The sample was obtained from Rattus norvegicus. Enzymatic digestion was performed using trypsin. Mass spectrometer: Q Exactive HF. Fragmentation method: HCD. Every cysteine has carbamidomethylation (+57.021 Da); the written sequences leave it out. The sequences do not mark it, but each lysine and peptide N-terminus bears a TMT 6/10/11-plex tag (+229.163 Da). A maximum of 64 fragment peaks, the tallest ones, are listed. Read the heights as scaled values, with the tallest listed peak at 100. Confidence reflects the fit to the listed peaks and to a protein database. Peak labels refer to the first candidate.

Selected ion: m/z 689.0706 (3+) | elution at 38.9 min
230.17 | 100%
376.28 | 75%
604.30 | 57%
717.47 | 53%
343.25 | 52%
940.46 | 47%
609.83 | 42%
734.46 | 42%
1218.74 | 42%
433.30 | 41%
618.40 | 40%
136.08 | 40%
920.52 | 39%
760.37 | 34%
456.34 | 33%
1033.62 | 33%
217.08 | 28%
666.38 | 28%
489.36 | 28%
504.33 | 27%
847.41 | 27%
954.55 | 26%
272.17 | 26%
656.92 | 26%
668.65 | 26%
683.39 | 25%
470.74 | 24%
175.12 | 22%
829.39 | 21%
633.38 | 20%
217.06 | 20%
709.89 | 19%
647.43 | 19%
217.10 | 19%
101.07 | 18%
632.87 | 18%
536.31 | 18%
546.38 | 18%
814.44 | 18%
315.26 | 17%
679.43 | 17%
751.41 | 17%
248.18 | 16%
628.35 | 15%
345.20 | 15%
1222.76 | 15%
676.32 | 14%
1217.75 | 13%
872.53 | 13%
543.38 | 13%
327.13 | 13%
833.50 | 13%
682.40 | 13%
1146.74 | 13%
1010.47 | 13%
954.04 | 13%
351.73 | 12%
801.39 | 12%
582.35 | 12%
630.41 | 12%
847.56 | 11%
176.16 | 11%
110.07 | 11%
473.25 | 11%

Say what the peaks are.
376.28 -> y1; 433.30 -> y2; 546.38 -> y3; 647.43 -> y4; 734.46 -> y5; 847.56 -> y6; 345.20 -> b1; 351.73 -> b2^2+; 609.83 -> b6^2+; 666.38 -> b7^2+; 709.89 -> b8^2+; 630.41 -> y4-17; 536.31 -> b5-18^2+; 751.41 -> b9-18^2+; 683.39 -> parent-17^3+; 101.07 -> imm Q; 230.17 -> whole tag

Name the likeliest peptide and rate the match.
DKVCQELSTLGK
ID confidence: confident, 99%
Likely co-fragmented peptide: IISSIEQK (2+, m/z 688.43): 456.34 -> b2; 504.33 -> y2; 543.38 -> b3; 633.38 -> y3; 833.50 -> y5; 872.53 -> b6; 920.52 -> y6; 1033.62 -> y7